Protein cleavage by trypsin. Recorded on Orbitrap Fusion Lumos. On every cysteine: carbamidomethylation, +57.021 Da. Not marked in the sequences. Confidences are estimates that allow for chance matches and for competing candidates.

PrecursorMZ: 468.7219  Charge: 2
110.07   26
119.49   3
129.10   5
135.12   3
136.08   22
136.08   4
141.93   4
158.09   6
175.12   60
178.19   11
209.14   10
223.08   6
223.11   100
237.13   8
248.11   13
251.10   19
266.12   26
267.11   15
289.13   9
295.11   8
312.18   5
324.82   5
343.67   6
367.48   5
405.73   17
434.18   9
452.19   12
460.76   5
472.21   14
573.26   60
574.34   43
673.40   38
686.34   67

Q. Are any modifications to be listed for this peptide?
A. No modifications to list.

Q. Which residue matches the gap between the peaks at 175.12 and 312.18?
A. Observed difference: 137.06. Matching residue: histidine (H). Residue mass: 137.06.

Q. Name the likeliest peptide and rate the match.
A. SYLTCHR (near certain, 99%)

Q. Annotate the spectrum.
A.
* 223.11 = a2
* 686.34 = y5
* 573.26 = y4
* 175.12 = y1
* 110.07 = imm H
* 136.08 = imm Y
* 251.10 = b2
* 472.21 = y3
* 158.09 = y1-NH3
* 343.67 = y5++
* 312.18 = y2

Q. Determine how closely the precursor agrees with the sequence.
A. With a calculated m/z of 468.7214, the error comes to +1.0 ppm.

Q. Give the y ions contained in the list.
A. y1, y2, y3, y4 and y5.

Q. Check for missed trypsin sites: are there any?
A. No site was missed.